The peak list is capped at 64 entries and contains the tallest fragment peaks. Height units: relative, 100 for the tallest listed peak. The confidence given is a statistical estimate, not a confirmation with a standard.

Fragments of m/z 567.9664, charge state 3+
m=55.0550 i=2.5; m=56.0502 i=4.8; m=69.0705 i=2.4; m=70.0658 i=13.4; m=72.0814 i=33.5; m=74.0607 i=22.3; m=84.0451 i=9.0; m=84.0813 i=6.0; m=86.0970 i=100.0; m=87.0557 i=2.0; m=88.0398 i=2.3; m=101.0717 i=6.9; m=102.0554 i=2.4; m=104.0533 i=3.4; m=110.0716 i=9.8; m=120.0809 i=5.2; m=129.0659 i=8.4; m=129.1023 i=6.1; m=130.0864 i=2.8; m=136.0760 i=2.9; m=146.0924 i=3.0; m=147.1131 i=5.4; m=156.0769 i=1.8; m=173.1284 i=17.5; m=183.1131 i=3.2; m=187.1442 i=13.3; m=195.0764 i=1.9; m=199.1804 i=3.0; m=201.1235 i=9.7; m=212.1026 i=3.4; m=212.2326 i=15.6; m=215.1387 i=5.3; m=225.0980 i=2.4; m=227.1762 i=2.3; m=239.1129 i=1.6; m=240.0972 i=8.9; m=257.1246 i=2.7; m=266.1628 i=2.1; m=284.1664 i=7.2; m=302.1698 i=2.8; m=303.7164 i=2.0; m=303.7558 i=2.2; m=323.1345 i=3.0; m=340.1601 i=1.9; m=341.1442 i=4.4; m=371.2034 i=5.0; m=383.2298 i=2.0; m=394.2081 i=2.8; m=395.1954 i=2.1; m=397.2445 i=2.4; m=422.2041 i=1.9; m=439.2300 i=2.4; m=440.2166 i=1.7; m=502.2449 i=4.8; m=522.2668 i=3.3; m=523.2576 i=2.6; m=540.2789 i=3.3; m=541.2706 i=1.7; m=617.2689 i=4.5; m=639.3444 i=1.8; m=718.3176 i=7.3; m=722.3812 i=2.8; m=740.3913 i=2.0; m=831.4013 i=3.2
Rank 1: QQTVTVTILTDMSHK [99%]
Error: +0.4 ppm
Share of listed intensity explained: 77%
Cleavages seen: 8 of 14
Protein: Contains 4VR domain (FTRO_0013440, A0A3F3H134)
Location: 132-146
Neutral mass: 1700.877 Da
Residues the ladder does not order: T3-I8
Fragment matches:
  72.0814 V immonium
  74.0607 y1^2+
  84.0451 Q-NH3 immonium
  84.0813 K-NH3 immonium
  86.0970 L/I immonium
  88.0398 D immonium
  101.0717 a1
  104.0533 M immonium
  110.0716 H immonium
  129.1023 y1-H2O
  130.0864 y1-NH3
  147.1131 y1
  173.1284 internal-TV-CO
  183.1131 internal-TV-H2O
  187.1442 internal-TI-CO
  199.1804 internal-IL-CO
  201.1235 internal-TV
  215.1387 internal-TI
  225.0980 internal-SH
  227.1762 internal-IL
  239.1129 b2-H2O
  240.0972 b2-NH3
  257.1246 b2
  266.1628 y2-H2O
  284.1664 y2
  302.1698 internal-TVT
  340.1601 b3-H2O
  341.1442 b3-NH3
  371.2034 y3
  439.2300 b4-H2O
  440.2166 b4-NH3
  502.2449 y4
  540.2789 b5-H2O
  617.2689 y5
  639.3444 b6-H2O
  718.3176 y6
  740.3913 b7-H2O
  831.4013 y7

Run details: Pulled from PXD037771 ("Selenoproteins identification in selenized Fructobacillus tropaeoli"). Source species: Fructobacillus tropaeoli. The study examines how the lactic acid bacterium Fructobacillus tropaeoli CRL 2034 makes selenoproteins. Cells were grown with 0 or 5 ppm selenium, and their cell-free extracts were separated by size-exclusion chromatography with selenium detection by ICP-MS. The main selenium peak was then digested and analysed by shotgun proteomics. Recorded for this sample: strain: CRL 2034; material: cell-free extract; medium: MRSf; time: 24 h growth; extract: size-exclusion chromatography selenium peak fraction, trypsin digest. Digest: trypsin. Peptides were fragmented with HCD and the spectra were recorded on Q Exactive HF.